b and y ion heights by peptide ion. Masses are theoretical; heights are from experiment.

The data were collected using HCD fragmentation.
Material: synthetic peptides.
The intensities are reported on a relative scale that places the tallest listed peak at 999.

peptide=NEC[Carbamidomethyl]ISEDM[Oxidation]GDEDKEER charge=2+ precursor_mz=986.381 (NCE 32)
175.119 212 [y1]
244.093 289 [b2]
304.162 200 [y2]
404.123 999 [b3]
433.204 211 [y3]
489.212 107 [y8^2]
517.208 110 [b4]
561.299 355 [y4]
784.823 115 [y13^2]
805.369 276 [y6]
864.838 190 [y14^2]
929.359 133 [y15^2]
977.417 369 [y8]
1124.452 175 [y9]
1239.479 227 [y10]
1368.522 116 [y11]
1455.554 531 [y12]
1568.638 186 [y13]

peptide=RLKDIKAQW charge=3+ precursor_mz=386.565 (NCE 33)
205.097 500 [y1]
257.161 396 [b4^2]
270.192 319 [b2]
377.750 211 [b6^2]
398.287 256 [b3]
413.269 140 [b7^2]
477.298 86 [b8^2]
513.314 999 [b4]
532.288 125 [y4]
626.398 208 [b5]
754.493 141 [b6]

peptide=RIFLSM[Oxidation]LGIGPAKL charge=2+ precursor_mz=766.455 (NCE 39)
132.102 45 [y1]
260.197 999 [y2]
270.192 75 [b2]
331.234 89 [y3]
417.261 130 [b3]
428.287 307 [y4]
439.252 32 [b7^2]
467.763 115 [b8^2]
485.308 482 [y5]
530.345 230 [b4]
552.815 30 [b10^2]
598.392 55 [y6]
617.377 202 [b5]
655.414 135 [y7]
764.412 399 [b6]
877.496 104 [b7]
934.518 595 [b8]
1002.565 68 [y10]
1047.602 154 [b9]
1104.623 478 [b10]
1272.713 97 [b12]

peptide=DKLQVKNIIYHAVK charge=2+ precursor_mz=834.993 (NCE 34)
147.113 999 [y1]
244.129 734 [b2]
246.181 333 [y2]
317.218 547 [y3]
357.213 646 [b3]
454.277 487 [y4]
485.272 236 [b4]
584.340 246 [b5]
617.341 329 [y5]
676.888 116 [b11^2]
712.406 152 [b12^2]
730.425 174 [y6]
826.478 92 [b7]

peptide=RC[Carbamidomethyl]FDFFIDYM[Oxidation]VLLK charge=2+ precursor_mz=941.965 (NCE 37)
147.113 226 [y1]
260.197 243 [y2]
373.281 125 [y3]
464.207 15 [b3]
472.349 49 [y4]
493.731 68 [b7^2]
551.245 128 [b8^2]
579.234 354 [b4]
632.776 67 [b9^2]
726.303 208 [b5]
873.371 399 [b6]
986.455 254 [b7]
1101.482 999 [b8]
1264.546 192 [b9]
1411.581 84 [b10]

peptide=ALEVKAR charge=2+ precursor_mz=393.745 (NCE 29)
175.119 241 [y1]
185.128 379 [b2]
246.156 66 [y2]
314.171 61 [b3]
358.227 264 [y6^2]
374.251 217 [y3]
473.319 457 [y4]
602.362 999 [y5]

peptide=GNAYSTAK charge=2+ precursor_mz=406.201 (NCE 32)
147.113 367 [y1]
172.072 394 [b2]
218.150 340 [y2]
243.109 73 [b3]
319.198 126 [y3]
406.230 999 [y4]
569.293 239 [y5]
640.330 233 [y6]

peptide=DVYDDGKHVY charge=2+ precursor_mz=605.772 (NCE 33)
182.081 231 [y1]
215.103 647 [b2]
281.150 168 [y2]
302.166 11 [y5^2]
359.680 43 [y6^2]
378.166 52 [b3]
417.193 130 [y7^2]
418.208 599 [y3]
465.701 112 [b8^2]
493.193 20 [b4]
498.725 797 [y8^2]
515.235 61 [b9^2]
546.303 48 [y4]
548.259 75 [y9^2]
603.325 252 [y5]
665.241 13 [b6]
718.352 407 [y6]
793.336 25 [b7]
833.379 801 [y7]
930.395 76 [b8]
996.442 999 [y8]
1029.464 45 [b9]

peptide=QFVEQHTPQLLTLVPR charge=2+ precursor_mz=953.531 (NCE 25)
175.119 36 [y1]
272.172 376 [y2]
276.134 85 [b2]
371.240 138 [y3]
375.203 88 [b3]
484.324 61 [y4]
504.245 81 [b4]
585.372 135 [y5]
632.304 59 [b5]
637.883 49 [y11^2]
698.456 74 [y6]
701.912 69 [y12^2]
766.433 119 [y13^2]
769.363 142 [b6]
811.540 30 [y7]
815.967 109 [y14^2]
870.410 411 [b7]
889.502 26 [y15^2]
939.599 24 [y8]
1036.651 999 [y9]
1095.522 12 [b9]
1137.699 397 [y10]
1208.606 19 [b10]
1274.758 282 [y11]
1321.690 44 [b11]
1402.817 76 [y12]
1531.859 68 [y13]
1535.822 40 [b13]
1630.927 12 [y14]
1634.890 67 [b14]